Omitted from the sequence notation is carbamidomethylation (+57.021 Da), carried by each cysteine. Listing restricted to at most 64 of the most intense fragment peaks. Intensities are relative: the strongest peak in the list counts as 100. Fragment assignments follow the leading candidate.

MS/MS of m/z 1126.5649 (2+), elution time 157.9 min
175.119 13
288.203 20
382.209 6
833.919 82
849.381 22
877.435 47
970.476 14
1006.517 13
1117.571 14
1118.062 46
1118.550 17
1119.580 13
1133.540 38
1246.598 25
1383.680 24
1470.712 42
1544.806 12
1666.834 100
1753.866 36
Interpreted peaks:
y15: 1666.834
y15^2: 833.919
y16^2: 877.435
precursor-NH3^2: 1118.062
y13: 1470.712
y10: 1133.540
y16: 1753.866
y12: 1383.680
y7: 849.381
y2: 288.203
y17^2: 970.476
y1: 175.119
b10: 1006.517
Potential peptides:
  LGAAWSPVSHLNAVCNSAELR 99%
Mods: only the fixed ones
Calculated monoisotopic mass: 2251.1168 Da
Error: -0.7 ppm
Cleavages seen: 10 of 20
Protein: oligopeptidase A (prlC, Q88RN3)
Species: Pseudomonas putida
Residues the ladder does not order: L1-A4, P7-V8, N12-V14, C15-E19

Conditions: Source species: Pseudomonas putida KT2440. Proteolysis: trypsin. MS/MS acquired on LTQ Orbitrap XL.